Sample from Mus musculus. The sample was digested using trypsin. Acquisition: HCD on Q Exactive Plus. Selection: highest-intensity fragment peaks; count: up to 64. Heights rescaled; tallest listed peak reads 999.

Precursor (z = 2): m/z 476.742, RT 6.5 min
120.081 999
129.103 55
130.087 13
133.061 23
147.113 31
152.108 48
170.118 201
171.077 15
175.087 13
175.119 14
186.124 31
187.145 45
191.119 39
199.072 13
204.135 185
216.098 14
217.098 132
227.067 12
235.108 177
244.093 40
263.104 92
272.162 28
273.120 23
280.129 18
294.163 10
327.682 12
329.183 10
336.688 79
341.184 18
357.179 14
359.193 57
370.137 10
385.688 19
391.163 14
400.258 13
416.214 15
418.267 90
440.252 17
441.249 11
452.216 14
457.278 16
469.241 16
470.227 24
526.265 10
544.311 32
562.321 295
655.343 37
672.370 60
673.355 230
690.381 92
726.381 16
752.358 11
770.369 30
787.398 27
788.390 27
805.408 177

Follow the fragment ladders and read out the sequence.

At charge 2+, a precursor m/z of 476.742 gives a neutral mass of 951.469 Da.

y series, read from the C-terminus, starting from water plus a proton (19.018):
y1 147.113: +128.095 = K
y2 204.135: +57.022 = G
y ion 418.267: +214.132 = possibly L/I + T
y ion 562.321: +144.054 = possibly G + S
y ion 690.381: +128.060 = Q
y ion 805.408: +115.027 = D
Delta (MH+ - last y): 147.07 = F

b series, reading in from the N-terminus, initial value a proton (1.007):
b2 263.104: +262.097 = possibly D + F, or M + M
b3 391.163: +128.059 = Q

Combined: FDQ[gap 144.054][gap 214.132]GK. These steps give only the mass of each gap.

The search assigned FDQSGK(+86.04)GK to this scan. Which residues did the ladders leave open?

- SG: calculated 144.053, observed 144.054
- K(+86.04): calculated 214.132, observed 214.132
Peptide mass: 951.466 Da (calculated).

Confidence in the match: strong
What each peak is:
120.081 → imm(F)
562.321 → y5
673.355 → y6-NH3
204.135 → y2
805.408 → y7
235.108 → a2
690.381 → y6
263.104 → b2
418.267 → y3
336.688 → y6-H2O(2+)
672.370 → y6-H2O
359.193 → SGK(+86.04) internal
129.103 → y1-H2O
244.093 → DQ internal
544.311 → y5-H2O
147.113 → y1
186.124 → y2-H2O
272.162 → GK(+86.04) internal
787.398 → y7-H2O
273.120 → QSG internal
341.184 → SGK(+86.04)-H2O internal
457.278 → y4-H2O
416.214 → SGK(+86.04)G internal
391.163 → b3
216.098 → QS internal
130.087 → y1-NH3
400.258 → y3-H2O
329.183 → GK(+86.04)G internal